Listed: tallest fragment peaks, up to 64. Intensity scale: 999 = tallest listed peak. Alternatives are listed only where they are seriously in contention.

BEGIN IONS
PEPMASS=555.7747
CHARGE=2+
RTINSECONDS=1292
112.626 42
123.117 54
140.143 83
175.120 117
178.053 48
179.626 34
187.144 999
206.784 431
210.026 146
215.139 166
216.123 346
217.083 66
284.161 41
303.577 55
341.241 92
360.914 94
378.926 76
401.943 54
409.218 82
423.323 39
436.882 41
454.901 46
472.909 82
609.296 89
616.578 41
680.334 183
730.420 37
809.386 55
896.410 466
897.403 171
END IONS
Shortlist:
- TLSEAAEAYR, firm
Chemical formula: C47H75N13O18
Monoisotopic mass: 1109.5353 Da
Intensity explained: 53%
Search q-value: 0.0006
Protein: Prokaryotic stomatin (PF1534, Q8U0Q1)
Organism: Pyrococcus furiosus
Precursor neutral mass: 1109.535 Da
Residues whose order the peaks leave open: T1-L2, A6-E7, A8-Y9
Matched peaks: 175.120 [y1]; 187.144 [a2]; 215.139 [b2]; 217.083 [internal-SE]; 284.161 [b3-H2O]; 409.218 [y3]; 609.296 [y5]; 680.334 [y6]; 809.386 [y7]; 896.410 [y8]

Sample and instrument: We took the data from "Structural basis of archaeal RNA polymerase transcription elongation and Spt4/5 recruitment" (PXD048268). The biological source of the sample is Pyrococcus furiosus. Experimental condition: strain: HisOnly; material: His-tag affinity eluate from cell lysate; genotype: plasmid expressing 6xHis-tag only; treatment: pulldown bait: His-tag only (control); time: 12 hours growth; medium: half-strength SME with yeast extract, peptone, pyruvate; setting: 95 °C, anaerobic. Digestion: trypsin. Instrument for these spectra: Q Exactive HF.